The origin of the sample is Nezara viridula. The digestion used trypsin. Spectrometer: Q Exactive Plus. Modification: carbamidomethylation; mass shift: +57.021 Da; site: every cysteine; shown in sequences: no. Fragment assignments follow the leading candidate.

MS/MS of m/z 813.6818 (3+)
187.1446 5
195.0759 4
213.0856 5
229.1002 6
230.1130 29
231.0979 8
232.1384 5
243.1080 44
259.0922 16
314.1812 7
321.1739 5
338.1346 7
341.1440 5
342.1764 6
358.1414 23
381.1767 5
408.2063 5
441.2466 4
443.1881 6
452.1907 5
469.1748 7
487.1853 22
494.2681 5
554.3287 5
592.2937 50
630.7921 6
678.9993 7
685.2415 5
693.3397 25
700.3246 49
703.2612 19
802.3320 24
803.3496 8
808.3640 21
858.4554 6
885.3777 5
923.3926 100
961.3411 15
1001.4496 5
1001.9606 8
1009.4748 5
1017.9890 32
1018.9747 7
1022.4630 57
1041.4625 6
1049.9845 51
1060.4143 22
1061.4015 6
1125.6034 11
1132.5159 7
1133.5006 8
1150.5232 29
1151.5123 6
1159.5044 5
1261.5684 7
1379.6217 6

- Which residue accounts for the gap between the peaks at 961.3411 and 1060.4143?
  Peak-to-peak difference 99.0732; matches valine (V), residue mass 99.0684.

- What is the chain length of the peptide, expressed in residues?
  Number of residues: 22.

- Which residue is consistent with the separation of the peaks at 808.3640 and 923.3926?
  The gap equals 115.0286 and corresponds to aspartate (D), which has a residue mass of 115.0269.

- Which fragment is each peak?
  321.1739 → y3 +SSK
408.2063 → y4 +S
592.2937 → y6 +PS
693.3397 → y7 +T
808.3640 → y8 +D
923.3926 → y9 +D
1022.4630 → y10 +V
1150.5232 → y11 +Q
1379.6217 → y13 +TQ
259.0922 → b2 +EE
487.1853 → b4 +PM
961.3411 → b8
1060.4143 → b9 +V
1132.5159 → y11-H2O
1133.5006 → y11-NH3
1261.5684 → y12-NH3
630.7921 → y12-H2O^2
338.1346 → b3-H2O
469.1748 → b4-H2O
231.0979 → a2
229.1002 → int(PM)
230.1130 → int(TQ)
358.1414 → int(EPM)
703.2612 → int(PMEESE)

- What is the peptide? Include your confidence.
  #1 EEPMEESEVTQQVDDTPSSSSK (confident, 99%)

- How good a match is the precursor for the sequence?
  The theoretical value, m/z 813.6832, yields a relative error of -1.8 ppm.

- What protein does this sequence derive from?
  Nop domain-containing protein (NEZAVI_LOCUS2261, A0A9P0GYT1), residues 474 to 495.